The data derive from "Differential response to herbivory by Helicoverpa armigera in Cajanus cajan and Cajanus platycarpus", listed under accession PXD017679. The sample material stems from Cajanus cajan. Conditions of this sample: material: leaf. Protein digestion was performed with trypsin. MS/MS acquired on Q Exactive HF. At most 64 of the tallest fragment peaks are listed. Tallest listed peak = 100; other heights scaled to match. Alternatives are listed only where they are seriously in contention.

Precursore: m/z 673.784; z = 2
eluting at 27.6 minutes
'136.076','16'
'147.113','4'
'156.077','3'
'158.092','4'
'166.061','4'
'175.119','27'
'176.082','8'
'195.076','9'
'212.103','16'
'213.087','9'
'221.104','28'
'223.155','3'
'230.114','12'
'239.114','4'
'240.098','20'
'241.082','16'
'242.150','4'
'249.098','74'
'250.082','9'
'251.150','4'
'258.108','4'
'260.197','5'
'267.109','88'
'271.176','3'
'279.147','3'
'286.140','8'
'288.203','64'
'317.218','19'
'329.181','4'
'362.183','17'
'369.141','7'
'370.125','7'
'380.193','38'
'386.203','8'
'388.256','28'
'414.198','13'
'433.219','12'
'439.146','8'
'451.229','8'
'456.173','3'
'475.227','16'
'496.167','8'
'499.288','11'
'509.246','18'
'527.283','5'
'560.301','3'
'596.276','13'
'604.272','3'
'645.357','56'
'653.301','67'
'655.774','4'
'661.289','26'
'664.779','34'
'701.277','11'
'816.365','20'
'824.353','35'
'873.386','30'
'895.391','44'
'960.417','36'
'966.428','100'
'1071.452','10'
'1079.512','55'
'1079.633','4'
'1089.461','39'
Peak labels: imm. Y 136.076, y1-NH3 158.092, y1 175.119, a2 230.114, b2-H2O 240.098, b2-NH3 241.082, b2 258.108, b3-H2O 369.141, b3-NH3 370.125, b4-H2O 456.173, y5 509.246, y6 596.276, y7 653.301, precursor-H2O++ 664.779, y8 816.365, y9 873.386, y10 960.417, y11-H2O 1071.452, y11 1089.461
Shortlist:
- QEESGYGSGYGGR [near certain, 99%]
Modifications: none
Calculated mass: 1345.5535 Da
Matched intensity: 30%
Bond coverage: 8 of 12
Source protein: Uncharacterized protein At5g39570 family (KK1_037321, A0A151RFI4)
Taxon: Cajanus cajan